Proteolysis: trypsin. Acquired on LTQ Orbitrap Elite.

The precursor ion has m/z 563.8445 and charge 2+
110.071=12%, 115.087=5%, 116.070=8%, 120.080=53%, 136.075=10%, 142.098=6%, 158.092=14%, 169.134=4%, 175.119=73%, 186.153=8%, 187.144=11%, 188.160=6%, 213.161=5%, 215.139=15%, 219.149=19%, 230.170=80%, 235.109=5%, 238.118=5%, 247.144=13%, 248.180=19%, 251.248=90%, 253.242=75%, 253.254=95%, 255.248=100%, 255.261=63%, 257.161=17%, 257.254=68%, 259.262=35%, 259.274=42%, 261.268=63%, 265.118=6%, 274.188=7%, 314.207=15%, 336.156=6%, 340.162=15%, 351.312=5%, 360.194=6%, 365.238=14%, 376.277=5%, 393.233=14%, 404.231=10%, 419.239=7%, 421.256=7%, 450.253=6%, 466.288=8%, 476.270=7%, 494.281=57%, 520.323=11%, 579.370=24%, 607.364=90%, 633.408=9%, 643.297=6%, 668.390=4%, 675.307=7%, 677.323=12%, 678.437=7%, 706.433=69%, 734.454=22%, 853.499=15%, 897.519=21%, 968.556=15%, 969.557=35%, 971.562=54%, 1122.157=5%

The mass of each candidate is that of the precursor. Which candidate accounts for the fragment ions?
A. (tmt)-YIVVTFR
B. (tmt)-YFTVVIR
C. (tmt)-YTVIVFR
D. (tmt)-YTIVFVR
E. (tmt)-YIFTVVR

Result: D, (tmt)-YTIVFVR.

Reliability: very strong
Labelled peaks: imm F = 120.080, imm Y = 136.075, y1-NH3+ = 158.092, y1+ = 175.119, tag ion = 230.170, y2-NH3+ = 257.161, y2+ = 274.188, int(TIV) = 314.207, a1+ = 365.238, b1+ = 393.233, y3-NH3+ = 404.231, y3+ = 421.256, a2+ = 466.288, b2-H2O+ = 476.270, b2+ = 494.281, y4+ = 520.323, a3+ = 579.370, b3+ = 607.364, y5+ = 633.408, a4+ = 678.437, b4+ = 706.433, y6+ = 734.454, b5+ = 853.499